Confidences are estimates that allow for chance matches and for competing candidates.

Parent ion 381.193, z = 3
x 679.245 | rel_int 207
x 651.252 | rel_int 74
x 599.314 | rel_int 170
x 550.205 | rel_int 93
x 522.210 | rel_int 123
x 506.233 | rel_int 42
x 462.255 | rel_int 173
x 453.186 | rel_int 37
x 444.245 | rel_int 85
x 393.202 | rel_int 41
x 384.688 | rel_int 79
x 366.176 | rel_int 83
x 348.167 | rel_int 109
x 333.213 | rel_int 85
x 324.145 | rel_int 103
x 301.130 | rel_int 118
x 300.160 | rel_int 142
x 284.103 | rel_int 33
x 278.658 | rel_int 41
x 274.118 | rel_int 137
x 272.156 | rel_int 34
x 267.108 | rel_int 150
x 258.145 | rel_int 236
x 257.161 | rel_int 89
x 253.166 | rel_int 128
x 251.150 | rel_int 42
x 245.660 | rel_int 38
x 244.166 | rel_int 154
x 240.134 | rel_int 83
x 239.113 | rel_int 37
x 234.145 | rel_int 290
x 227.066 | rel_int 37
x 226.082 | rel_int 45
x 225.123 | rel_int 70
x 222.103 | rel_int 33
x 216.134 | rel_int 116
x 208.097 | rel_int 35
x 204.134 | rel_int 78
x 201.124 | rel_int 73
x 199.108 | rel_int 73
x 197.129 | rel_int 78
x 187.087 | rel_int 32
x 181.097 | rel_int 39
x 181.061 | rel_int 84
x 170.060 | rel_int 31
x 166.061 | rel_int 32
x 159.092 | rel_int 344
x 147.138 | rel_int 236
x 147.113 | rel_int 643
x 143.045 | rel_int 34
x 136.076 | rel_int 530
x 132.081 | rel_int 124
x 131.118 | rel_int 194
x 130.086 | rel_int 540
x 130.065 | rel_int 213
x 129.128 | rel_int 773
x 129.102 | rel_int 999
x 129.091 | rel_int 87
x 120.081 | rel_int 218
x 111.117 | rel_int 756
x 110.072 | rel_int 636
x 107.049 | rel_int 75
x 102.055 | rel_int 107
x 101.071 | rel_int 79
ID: LQDWHEVSK [99%]
Modifications: none | Monoisotopic mass: 1140.5564 Da | Matched intensity: 46% | Organism: Mus musculus | Residues whose order the peaks leave open: L1-D3
Annotation: 101.071 imm Q, 102.055 imm E, 110.072 imm H, 129.102 y1-H2O, 130.086 y1-NH3, 147.113 y1, 159.092 imm W, 216.134 y2-H2O, 225.123 b2-NH3, 234.145 y2, 300.160 y5++, 333.213 y3, 348.167 int HEV-H2O, 366.176 int HEV, 384.688 y6-NH3++, 393.202 y6++, 444.245 y4-H2O, 453.186 int WHE, 462.255 y4, 506.233 y8-NH3++, 599.314 y5

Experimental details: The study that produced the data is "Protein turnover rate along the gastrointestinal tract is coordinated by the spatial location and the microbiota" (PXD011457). The biological source of the sample is Mus musculus. Sample details: fraction: SAX fraction pH 3. The proteins underwent trypsin digestion. Fragmentation was carried out by HCD.